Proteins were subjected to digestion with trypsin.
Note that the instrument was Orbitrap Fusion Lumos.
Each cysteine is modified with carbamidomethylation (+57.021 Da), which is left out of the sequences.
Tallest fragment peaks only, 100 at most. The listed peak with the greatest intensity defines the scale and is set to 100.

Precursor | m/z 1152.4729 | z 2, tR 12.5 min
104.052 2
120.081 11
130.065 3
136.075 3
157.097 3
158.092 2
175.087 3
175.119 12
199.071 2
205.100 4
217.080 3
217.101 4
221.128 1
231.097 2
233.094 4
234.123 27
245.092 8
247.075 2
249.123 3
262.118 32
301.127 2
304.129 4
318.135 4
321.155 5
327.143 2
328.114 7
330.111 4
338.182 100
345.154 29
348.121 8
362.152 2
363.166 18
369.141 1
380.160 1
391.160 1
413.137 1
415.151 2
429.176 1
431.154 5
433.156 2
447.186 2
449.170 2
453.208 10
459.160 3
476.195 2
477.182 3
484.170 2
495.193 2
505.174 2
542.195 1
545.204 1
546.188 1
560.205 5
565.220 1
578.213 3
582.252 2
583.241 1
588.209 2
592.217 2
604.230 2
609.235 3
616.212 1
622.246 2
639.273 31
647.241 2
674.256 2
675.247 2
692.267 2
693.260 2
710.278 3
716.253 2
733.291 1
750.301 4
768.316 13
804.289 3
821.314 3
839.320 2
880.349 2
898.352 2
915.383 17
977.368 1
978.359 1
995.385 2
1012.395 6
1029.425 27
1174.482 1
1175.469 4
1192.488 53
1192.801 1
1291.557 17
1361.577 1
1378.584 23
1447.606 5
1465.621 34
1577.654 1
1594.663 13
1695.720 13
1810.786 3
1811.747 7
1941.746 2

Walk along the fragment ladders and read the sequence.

Precursor neutral mass is 2302.931 Da (m/z 1152.4729, charge state 2+).

Here is the y series, read from the C-terminus and starting from water plus a proton (19.018):
y1 175.119: +156.101 = R
y2 338.182: +163.063 = Y
y3 453.208: +115.026 = D
y4 582.252: +129.044 = E
y5 639.273: +57.021 = G
y6 768.316: +129.043 = E
y7 915.383: +147.067 = F
y8 1029.425: +114.042 = N
y9 1192.488: +163.063 = Y
y10 1291.557: +99.069 = V
y11 1378.584: +87.027 = S
y12 1465.621: +87.037 = S
y13 1594.663: +129.042 = E
y14 1695.720: +101.057 = T
Delta (MH+ - last y): 608.22 = a gap (residues unknown)

b series from the N-terminal end, starting value H+ (1.007):
b2 262.118: +261.111 = tentatively F + N, order unknown
b3 363.166: +101.048 = T
b5 609.235: +246.069 = tentatively D + M, order unknown
b6 710.278: +101.043 = T
b7 839.320: +129.042 = E

Result: <261.111>T<246.069>TESSVYNFEGEDYR, incomplete where a mass is shown.

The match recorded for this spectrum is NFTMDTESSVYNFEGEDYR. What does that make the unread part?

261.111 = NF (calculated 261.111)
246.069 = MD (calculated 246.067)
The peptide's calculated mass is 2302.932 Da.

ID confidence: 99%
Labelled peaks:
m/z 104.052: imm. M
m/z 120.081: imm. F
m/z 136.075: imm. Y
m/z 158.092: y1-NH3
m/z 175.119: y1
m/z 199.071: int DT-H2O
m/z 205.100: int TM-CO
m/z 217.080: int DT
m/z 221.128: int FT-CO
m/z 231.097: int TE
m/z 233.094: int TM
m/z 234.123: a2
m/z 245.092: b2-NH3
m/z 247.075: int MD
m/z 249.123: int FT
m/z 262.118: b2
m/z 321.155: y2-NH3
m/z 330.111: int TMD-H2O
m/z 338.182: y2
m/z 345.154: b3-H2O
m/z 348.121: int TMD
m/z 362.152: int FTM-H2O
m/z 363.166: b3
m/z 380.160: int FTM
m/z 391.160: int NFE
m/z 433.156: int DTES
m/z 449.170: int TMDT
m/z 453.208: y3
m/z 476.195: b4-H2O
m/z 477.182: b4-NH3
m/z 495.193: int FTMD
m/z 565.220: y4-NH3
m/z 582.252: y4
m/z 609.235: b5
m/z 622.246: y5-NH3
m/z 639.273: y5
m/z 692.267: b6-H2O
m/z 693.260: b6-NH3
m/z 710.278: b6
m/z 750.301: y6-H2O
m/z 768.316: y6
m/z 821.314: b7-H2O
m/z 839.320: b7
m/z 898.352: y7-NH3
m/z 915.383: y7
m/z 1012.395: y8-NH3
m/z 1029.425: y8
m/z 1174.482: y9-H2O
m/z 1175.469: y9-NH3
m/z 1192.488: y9
m/z 1291.557: y10
m/z 1378.584: y11
m/z 1447.606: y12-H2O
m/z 1465.621: y12
m/z 1594.663: y13
m/z 1695.720: y14